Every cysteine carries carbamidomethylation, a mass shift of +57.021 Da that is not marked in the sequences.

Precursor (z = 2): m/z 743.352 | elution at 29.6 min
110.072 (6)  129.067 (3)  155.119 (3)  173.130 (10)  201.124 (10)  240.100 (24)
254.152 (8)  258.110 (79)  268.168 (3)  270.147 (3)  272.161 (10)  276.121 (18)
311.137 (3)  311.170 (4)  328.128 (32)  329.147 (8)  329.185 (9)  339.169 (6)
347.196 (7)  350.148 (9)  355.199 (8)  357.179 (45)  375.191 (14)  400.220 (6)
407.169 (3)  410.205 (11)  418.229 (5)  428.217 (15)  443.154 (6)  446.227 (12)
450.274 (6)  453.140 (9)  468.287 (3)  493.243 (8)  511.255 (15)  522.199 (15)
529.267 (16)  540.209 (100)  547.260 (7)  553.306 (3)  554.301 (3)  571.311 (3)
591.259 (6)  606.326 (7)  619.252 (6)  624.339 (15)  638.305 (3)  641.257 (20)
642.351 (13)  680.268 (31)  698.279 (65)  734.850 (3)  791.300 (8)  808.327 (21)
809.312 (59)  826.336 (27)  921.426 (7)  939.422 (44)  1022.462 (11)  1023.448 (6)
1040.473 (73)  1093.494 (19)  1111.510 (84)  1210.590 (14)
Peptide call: SSTVATLQGTPDHGD (high)
Mods: none | Molecular formula: C60H96N18O26 | Bonds covered: 10 of 14 | Organism: Homo sapiens | Precursor neutral mass: 1484.689 Da | Stretches of unproven order: S1-T3, H13-D15
What each peak is:
110.072 (6) [Imm-H]  129.067 (3) [?]  155.119 (3) [?]  173.130 (10) [int(TV-CO)]  201.124 (10) [int(TV)]  240.100 (24) [?]
254.152 (8) [int(TVA-H2O)]  258.110 (79) [b3-H2O]  268.168 (3) [?]  270.147 (3) [?]  272.161 (10) [int(TVA)]  276.121 (18) [b3]
311.137 (3) [?]  311.170 (4) [?]  328.128 (32) [y3]  329.147 (8) [?]  329.185 (9) [?]  339.169 (6) [?]
347.196 (7) [a4]  350.148 (9) [int(PDH)]  355.199 (8) [?]  357.179 (45) [b4-H2O]  375.191 (14) [b4]  400.220 (6) [int(TLQG)]
407.169 (3) [int(PDHG)]  410.205 (11) [?]  418.229 (5) [?]  428.217 (15) [b5-H2O]  443.154 (6) [y4]  446.227 (12) [b5]
450.274 (6) [?]  453.140 (9) [?]  468.287 (3) [?]  493.243 (8) [?]  511.255 (15) [?]  522.199 (15) [y5-H2O]
529.267 (16) [b6-H2O]  540.209 (100) [y5]  547.260 (7) [?]  553.306 (3) [?]  554.301 (3) [?]  571.311 (3) [?]
591.259 (6) [?]  606.326 (7) [?]  619.252 (6) [?]  624.339 (15) [?]  638.305 (3) [?]  641.257 (20) [y6]
642.351 (13) [b7-H2O]  680.268 (31) [y7-H2O]  698.279 (65) [y7]  734.850 (3) [?]  791.300 (8) [?]  808.327 (21) [y8-H2O]
809.312 (59) [y8-NH3]  826.336 (27) [y8]  921.426 (7) [?]  939.422 (44) [y9]  1022.462 (11) [y10-H2O]  1023.448 (6) [y10-NH3]
1040.473 (73) [y10]  1093.494 (19) [y11-H2O]  1111.510 (84) [y11]  1210.590 (14) [?]

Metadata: Source organism: Homo sapiens. Fragmentation used: HCD.